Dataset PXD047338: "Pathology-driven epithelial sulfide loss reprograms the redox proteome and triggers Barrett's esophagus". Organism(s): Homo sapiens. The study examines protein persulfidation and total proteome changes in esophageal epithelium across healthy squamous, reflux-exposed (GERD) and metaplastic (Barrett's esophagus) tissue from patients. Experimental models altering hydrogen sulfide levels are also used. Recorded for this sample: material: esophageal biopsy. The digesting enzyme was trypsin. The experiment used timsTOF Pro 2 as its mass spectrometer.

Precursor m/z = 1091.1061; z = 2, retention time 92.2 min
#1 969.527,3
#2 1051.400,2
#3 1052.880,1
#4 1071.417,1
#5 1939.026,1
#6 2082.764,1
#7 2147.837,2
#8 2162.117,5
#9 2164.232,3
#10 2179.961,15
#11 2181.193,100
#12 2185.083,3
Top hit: ESVLPHLQVQHLTGGLIDPK
Posterior probability: 0.60
Fragment ions: 969.527 b18++; 2181.193 p